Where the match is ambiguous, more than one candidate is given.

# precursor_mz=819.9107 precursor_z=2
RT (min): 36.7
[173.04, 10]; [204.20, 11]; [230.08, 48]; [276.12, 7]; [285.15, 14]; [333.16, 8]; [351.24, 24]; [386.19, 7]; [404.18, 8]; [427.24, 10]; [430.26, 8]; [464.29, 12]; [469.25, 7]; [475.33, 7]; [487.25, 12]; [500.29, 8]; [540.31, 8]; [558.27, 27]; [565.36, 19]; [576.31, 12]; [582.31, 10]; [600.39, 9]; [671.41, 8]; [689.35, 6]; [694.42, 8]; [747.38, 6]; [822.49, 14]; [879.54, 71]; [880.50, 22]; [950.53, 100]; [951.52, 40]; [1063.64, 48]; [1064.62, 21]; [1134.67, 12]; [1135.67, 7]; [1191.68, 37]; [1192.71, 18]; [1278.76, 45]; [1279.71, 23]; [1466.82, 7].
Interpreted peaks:
b2: 173.04
y2: 204.20
b3: 230.08
y3: 351.24
b5-H2O: 430.26
y4: 464.29
b6-H2O: 487.25
b7-H2O: 558.27
y5: 565.36
b7: 576.31
b8-H2O: 671.41
b8: 689.35
y6: 694.42
y7-H2O: 747.38
y8: 822.49
y9: 879.54
y9 13C: 880.50
y10: 950.53
y10 13C: 951.52
y11: 1063.64
y11 13C: 1064.62
y12: 1134.67
y12 13C: 1135.67
y13: 1191.68
y13 13C: 1192.71
y14: 1278.76
y14 13C: 1279.71
y16: 1466.82
Putative peptide: TAGMSGAIAGGAETLFGK
ID confidence: 0.99
Chemical formula: C70H115N19O24S | Precursor mass error: -0.9 ppm | Cleavages seen: 14 of 17 | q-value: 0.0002 | Order taken from the database: T1-A2, G11-A12, G17-K18

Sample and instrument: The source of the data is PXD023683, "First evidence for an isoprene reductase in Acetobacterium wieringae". Protease for the digest: trypsin. Measured on Orbitrap Fusion Lumos (HCD). Low-resolution MS/MS; allow 0.5 m/z on fragment masses.